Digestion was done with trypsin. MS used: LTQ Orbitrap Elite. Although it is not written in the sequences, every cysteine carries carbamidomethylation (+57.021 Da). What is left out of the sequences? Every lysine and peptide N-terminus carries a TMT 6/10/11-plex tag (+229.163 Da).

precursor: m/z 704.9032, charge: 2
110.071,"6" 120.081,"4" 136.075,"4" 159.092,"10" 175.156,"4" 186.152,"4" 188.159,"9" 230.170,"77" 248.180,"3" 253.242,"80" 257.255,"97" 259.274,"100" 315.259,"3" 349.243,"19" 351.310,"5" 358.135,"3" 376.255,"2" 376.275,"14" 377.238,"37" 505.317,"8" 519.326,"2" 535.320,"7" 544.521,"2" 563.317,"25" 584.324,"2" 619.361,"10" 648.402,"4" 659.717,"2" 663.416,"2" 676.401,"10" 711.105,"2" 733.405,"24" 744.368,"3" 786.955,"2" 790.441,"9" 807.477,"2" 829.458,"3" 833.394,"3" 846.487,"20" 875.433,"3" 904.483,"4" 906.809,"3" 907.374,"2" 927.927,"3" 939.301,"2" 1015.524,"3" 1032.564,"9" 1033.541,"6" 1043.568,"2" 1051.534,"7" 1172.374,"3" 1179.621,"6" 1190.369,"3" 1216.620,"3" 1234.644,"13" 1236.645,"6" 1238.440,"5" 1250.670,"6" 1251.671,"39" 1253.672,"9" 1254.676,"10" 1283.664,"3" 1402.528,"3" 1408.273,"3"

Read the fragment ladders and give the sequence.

The precursor is at m/z 704.9032, its charge is 2+, and its neutral mass is 1407.792 Da.

y series | from C-terminus | start H2O + H+ (19.018):
y1 376.275: +357.257 = K(+229.16)
y2 505.317: +129.042 = E
y3 619.361: +114.044 = N
y4 733.405: +114.044 = N
y5 846.487: +113.082 = L/I
y6 1032.564: +186.077 = W
MH+ - last y ion: 376.24 = F with the terminal +229.16

Beginning at a proton (1.007), read the b ions from the N-terminus:
b1 377.238: +376.231 = F with the terminal +229.16
b2 563.317: +186.079 = W
b3 676.401: +113.084 = L/I
b4 790.441: +114.040 = N
b5 904.483: +114.042 = N
Subtract the last b ion from the whole peptide (MH+, less water): 486.31 = a gap (could be E + K(+229.16), in either order)

The peptide FWLNNEK is the match, with a theoretical mass of 1407.792 Da. The ladders do not distinguish L from I.

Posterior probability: 99%
Identified fragments:
120.08 → imm. F
159.09 → imm. W
230.17 → intact tag
349.24 → a1+
358.14 → int(NNE)
376.28 → y1+
377.24 → b1+
505.32 → y2+
535.32 → a2+
563.32 → b2+
619.36 → y3+
648.40 → a3+
676.40 → b3+
733.41 → y4+
790.44 → b4+
829.46 → y5-NH3+
846.49 → y5+
904.48 → b5+
1015.52 → b6-H2O+
1032.56 → y6+